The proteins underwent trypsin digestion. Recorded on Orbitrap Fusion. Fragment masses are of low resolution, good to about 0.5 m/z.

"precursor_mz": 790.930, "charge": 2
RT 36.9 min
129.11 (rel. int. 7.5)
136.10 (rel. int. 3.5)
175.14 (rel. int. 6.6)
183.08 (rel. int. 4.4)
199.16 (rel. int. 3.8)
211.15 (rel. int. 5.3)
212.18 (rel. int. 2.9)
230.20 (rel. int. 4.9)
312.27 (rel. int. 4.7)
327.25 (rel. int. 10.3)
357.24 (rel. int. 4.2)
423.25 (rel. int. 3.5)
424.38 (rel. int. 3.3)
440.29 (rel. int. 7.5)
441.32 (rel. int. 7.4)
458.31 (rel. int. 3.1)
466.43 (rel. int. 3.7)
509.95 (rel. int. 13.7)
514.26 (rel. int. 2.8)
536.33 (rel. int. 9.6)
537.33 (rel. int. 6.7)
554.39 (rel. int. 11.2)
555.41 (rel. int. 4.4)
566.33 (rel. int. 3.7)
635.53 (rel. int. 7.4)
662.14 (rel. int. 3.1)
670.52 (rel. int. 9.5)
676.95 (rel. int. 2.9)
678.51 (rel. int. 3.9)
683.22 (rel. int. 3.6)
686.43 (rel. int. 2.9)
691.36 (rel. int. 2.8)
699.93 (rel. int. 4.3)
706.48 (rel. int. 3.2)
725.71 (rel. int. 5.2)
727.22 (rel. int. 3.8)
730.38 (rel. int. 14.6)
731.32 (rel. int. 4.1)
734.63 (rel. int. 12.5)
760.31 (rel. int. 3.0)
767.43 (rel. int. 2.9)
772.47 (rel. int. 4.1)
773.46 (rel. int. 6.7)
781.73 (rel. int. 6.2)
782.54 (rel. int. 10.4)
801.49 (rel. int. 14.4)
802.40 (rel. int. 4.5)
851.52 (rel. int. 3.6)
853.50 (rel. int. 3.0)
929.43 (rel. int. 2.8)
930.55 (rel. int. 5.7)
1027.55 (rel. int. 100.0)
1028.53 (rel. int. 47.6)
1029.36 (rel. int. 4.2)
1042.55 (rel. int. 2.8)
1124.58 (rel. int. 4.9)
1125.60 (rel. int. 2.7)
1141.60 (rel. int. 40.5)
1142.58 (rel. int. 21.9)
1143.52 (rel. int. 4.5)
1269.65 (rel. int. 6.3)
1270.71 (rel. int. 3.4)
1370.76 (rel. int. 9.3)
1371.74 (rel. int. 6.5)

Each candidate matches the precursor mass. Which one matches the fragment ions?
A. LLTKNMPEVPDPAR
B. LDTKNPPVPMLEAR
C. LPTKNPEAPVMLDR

Option C: LPTKNPEAPVMLDR. In terms of matched b and y ions, the counts are 7 for A, 4 for B and 16 for C.

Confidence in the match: 99%
Explained peaks: 1027.55 (y(9)), 1028.53 (y(9) iso1), 1141.60 (y(10)), 1142.58 (y(10) iso1), 730.38 (y(6)), 801.49 (y(7)), 734.63 (y(13) 2+), 554.39 (b(5)), 536.33 (b(5)-H2O), 1370.76 (y(12)), 440.29 (b(4)), 635.53 (y(11) 2+), 175.14 (y(1)), 1371.74 (y(12) iso1), 1269.65 (y(11)), 211.15 (b(2)), 1124.58 (y(10)-NH3), 312.27 (b(3)), 802.40 (y(7) iso1), 555.41 (b(5) iso1), 183.08 (a(2)), 731.32 (y(6) iso1), 851.52 (b(8)), 423.25 (b(4)-NH3), 1270.71 (y(11) iso1), 514.26 (y(9) 2+), 1125.60 (y(10)-NH3 iso1)